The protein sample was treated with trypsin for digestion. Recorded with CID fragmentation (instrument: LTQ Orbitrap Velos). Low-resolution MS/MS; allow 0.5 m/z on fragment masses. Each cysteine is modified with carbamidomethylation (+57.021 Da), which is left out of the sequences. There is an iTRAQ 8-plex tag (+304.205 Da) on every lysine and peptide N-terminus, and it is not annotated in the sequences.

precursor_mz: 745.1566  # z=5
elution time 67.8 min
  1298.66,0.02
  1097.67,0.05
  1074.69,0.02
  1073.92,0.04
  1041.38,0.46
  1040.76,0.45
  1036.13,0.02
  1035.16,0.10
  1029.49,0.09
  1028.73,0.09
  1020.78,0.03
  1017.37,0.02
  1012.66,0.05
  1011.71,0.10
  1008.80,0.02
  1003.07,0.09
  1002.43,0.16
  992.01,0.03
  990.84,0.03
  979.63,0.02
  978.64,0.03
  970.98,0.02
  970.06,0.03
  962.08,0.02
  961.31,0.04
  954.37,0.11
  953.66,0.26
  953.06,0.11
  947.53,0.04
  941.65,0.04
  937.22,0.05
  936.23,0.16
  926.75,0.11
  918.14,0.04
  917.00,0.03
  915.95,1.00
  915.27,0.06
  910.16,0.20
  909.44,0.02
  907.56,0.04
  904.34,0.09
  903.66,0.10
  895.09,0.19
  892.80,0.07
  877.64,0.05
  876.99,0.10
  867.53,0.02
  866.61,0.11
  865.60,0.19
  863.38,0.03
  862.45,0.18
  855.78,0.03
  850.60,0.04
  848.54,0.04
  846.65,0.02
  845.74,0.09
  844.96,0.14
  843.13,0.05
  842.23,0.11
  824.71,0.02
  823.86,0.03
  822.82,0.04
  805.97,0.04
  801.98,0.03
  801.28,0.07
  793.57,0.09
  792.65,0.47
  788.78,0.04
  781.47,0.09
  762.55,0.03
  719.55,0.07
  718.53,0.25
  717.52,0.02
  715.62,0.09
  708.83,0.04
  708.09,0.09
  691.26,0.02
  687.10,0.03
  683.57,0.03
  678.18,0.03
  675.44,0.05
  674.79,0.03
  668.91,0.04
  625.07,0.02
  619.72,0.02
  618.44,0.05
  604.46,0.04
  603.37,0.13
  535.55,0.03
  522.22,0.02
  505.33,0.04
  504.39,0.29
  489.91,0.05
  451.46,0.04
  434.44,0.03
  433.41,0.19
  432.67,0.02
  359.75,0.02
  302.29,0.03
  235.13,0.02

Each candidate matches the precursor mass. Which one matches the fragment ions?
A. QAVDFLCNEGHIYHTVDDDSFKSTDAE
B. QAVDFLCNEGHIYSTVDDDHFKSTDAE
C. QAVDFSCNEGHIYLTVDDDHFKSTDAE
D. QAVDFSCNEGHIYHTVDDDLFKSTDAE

Choice B (QAVDFLCNEGHIYSTVDDDHFKSTDAE).

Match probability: 0.99
Identified fragments: {"433.41": "b1", "434.44": "b1 13C", "504.39": "b2", "505.33": "b2 13C", "522.22": "y5", "603.37": "b3", "604.46": "b3 13C", "718.53": "b4", "719.55": "b4 13C", "781.47": "y18+++", "792.65": "y11++", "842.23": "y12++", "844.96": "b12++", "848.54": "b5-NH3", "862.45": "y20+++", "865.60": "b5", "866.61": "b5 13C", "926.75": "b13++", "936.23": "y14++", "970.06": "b14++", "978.64": "b6", "979.63": "b6 13C", "1002.43": "y23+++", "1011.71": "b15-H2O++", "1020.78": "b15++", "1040.76": "y24+++"}